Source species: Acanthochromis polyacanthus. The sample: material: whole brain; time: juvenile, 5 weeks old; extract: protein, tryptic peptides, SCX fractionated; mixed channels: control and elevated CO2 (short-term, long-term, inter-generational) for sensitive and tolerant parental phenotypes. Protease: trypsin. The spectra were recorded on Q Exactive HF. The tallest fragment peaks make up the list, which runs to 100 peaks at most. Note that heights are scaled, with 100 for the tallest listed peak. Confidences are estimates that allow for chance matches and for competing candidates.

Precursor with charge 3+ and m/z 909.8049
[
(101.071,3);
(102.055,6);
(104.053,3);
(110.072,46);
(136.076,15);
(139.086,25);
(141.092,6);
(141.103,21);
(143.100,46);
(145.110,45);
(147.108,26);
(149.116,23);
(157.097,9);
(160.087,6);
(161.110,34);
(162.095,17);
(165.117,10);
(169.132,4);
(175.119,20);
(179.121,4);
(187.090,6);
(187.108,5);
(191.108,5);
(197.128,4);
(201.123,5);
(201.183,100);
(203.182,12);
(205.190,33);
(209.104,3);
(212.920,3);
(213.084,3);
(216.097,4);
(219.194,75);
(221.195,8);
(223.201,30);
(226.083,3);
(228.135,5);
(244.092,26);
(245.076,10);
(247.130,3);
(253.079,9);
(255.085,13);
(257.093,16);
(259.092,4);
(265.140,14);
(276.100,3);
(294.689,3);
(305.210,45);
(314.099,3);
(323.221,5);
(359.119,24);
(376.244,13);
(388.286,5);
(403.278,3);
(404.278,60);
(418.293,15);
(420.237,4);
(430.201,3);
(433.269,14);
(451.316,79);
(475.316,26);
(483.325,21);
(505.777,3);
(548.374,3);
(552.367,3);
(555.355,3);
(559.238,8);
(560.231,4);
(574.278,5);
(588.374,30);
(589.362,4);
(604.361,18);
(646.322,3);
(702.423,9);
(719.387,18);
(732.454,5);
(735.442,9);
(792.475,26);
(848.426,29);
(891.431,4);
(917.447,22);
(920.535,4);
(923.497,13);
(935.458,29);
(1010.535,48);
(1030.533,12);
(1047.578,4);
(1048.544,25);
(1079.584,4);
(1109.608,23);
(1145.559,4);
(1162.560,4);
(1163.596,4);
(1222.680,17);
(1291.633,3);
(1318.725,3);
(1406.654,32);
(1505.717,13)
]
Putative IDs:
1. [+304.2054]-VAEDESLNEDVLVSMGFHK[+304.2054] - 0.99
Mods: an iTRAQ 8-plex tag on the N-terminus and an iTRAQ 8-plex tag on K19
Molecular formula: C105[13C]14H191N29[15N]2O39S
Theoretical neutral mass: 2726.4047 Da
Mass error: -4.3 ppm
Matched intensity: 44%
Protein: Hyaluronan and proteoglycan link protein 1a (A0A3Q1EZR9)
Protein's organism: Acanthochromis polyacanthus
Residues whose order the peaks leave open: N8-E9
Annotated peaks:
immonium E: 102.055
immonium M: 104.053
immonium H: 110.072
SMG internal: 276.100
y2 2+: 294.689
cleaved tag: 305.210
NED internal: 359.119
b1: 404.278
y1: 451.316
b2: 475.316
y6 2+: 505.777
y2: 588.374
b3: 604.361
b4: 719.387
y3: 735.442
y4: 792.475
b5: 848.426
b6-H2O: 917.447
y5: 923.497
b6: 935.458
y6: 1010.535
b7-H2O: 1030.533
b7: 1048.544
y7: 1109.608
b8-NH3: 1145.559
y18 2+: 1162.560
y8: 1222.680
b9: 1291.633
b10: 1406.654
b11: 1505.717